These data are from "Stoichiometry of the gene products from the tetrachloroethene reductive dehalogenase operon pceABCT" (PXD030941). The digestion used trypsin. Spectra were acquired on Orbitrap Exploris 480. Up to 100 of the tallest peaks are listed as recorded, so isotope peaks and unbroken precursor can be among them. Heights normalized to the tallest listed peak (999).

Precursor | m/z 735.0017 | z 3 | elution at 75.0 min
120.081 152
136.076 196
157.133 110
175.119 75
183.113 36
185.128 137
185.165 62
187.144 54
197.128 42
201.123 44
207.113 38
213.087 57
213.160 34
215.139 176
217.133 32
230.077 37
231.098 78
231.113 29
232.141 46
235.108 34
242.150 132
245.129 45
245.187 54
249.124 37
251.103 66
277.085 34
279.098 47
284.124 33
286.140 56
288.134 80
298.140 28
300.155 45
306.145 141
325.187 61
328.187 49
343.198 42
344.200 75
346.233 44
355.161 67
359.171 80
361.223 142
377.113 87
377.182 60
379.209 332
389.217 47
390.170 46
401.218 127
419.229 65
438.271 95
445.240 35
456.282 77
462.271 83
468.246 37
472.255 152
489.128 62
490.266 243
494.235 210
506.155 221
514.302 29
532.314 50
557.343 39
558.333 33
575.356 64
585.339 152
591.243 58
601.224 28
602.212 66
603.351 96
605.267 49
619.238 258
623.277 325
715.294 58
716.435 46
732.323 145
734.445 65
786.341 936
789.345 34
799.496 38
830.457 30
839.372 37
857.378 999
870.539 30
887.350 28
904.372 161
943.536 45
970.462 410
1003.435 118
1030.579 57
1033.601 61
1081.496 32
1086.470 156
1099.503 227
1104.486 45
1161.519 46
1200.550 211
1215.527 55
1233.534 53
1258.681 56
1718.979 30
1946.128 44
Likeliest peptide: DNM(+15.99)EILGDVTELAYEDFGR (firm)
Formula: C94H143N23O36S
Calculated mass: 2201.9787 Da
Error: +2.1 ppm
Matched intensity: 64%
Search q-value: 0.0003
Stretches of unproven order: D1-N2
Fragment matches: 175.119 [y1]; 232.141 [y2]; 379.209 [y3]; 494.235 [y4]; 623.277 [y5]; 786.341 [y6]; 857.378 [y7]; 970.462 [y8]; 1099.503 [y9]; 1200.550 [y10]; 230.077 [b2]; 377.113 [b3]; 506.155 [b4]; 619.238 [b5]; 732.323 [b6]; 789.345 [b7]; 904.372 [b8]; 1003.435 [b9]; 1104.486 [b10]; 1233.534 [b11]; 605.267 [y5-18]; 839.372 [y7-18]; 1081.496 [y9-18]; 489.128 [b4-17]; 601.224 [b5-18]; 602.212 [b5-17]; 715.294 [b6-17]; 887.350 [b8-17]; 1086.470 [b10-18]; 1215.527 [b11-18]; 591.243 [a5]; 157.133 [internal LA-28]; 183.113 [internal VT-18]; 185.128 [internal LA]; 201.123 [internal VT]; 207.113 [internal AY-28]; 213.087 [internal TE-18]; 231.098 [internal TE]; 235.108 [internal AY]; 277.085 [internal M(+15.99)E]; 286.140 [internal LGD]; 390.170 [internal M(+15.99)EI]; 120.081 [F immonium]; 136.076 [Y immonium]